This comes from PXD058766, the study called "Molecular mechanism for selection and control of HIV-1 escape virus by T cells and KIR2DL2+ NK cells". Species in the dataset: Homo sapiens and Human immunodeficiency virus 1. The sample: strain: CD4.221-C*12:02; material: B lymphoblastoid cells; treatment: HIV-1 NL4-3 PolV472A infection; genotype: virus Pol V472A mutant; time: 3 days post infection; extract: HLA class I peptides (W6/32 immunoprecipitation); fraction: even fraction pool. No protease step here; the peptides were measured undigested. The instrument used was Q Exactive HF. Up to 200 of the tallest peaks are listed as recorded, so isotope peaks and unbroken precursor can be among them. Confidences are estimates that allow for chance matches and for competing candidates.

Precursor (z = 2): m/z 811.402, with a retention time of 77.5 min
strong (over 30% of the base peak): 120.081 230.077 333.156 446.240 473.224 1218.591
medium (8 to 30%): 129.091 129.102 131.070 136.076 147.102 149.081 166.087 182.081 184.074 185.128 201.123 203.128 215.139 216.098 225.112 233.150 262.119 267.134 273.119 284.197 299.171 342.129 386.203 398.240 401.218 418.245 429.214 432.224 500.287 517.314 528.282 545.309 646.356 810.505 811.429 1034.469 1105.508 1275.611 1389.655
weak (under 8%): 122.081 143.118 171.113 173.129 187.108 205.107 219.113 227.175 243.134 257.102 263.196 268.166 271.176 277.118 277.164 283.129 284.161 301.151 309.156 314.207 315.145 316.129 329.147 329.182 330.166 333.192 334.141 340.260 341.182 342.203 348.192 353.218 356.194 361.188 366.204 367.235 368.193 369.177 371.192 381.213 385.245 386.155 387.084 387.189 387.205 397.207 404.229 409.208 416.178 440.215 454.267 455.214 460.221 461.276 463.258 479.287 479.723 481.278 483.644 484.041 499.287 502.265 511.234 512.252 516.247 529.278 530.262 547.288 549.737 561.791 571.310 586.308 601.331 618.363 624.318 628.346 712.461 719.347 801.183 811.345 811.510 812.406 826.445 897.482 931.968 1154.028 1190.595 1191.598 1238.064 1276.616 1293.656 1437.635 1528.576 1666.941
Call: DNVSFRWEALGNTL - 0.99
Formula: C72H108N20O23 | Calculated mass: 1620.7896 Da | Share of listed intensity explained: 24% | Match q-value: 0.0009 | Measured neutral mass: 1620.789 Da | Residues whose order the peaks leave open: D1-N2, F5-R6, W7-E8, T13-L14
Matched peaks: Imm-F 120.081, y2-H2O 215.139, b2 230.077, y2 233.150, internal-GNT 273.119, a3 301.151, b3 329.147, y3-H2O 329.182, y3-NH3 330.166, internal-ALGN 356.194, internal-EALG 371.192, y4-H2O 386.203, y4-NH3 387.189, y4-H2O iso1 387.205, b4 416.178, y5-H2O 499.287, y6-NH3 571.310, b6 719.347, b8 1034.469, b9 1105.508, a10 1190.595, a10 iso1 1191.598, b10 1218.591, b11 1275.611, b11 iso1 1276.616, y11 1293.656, b12 1389.655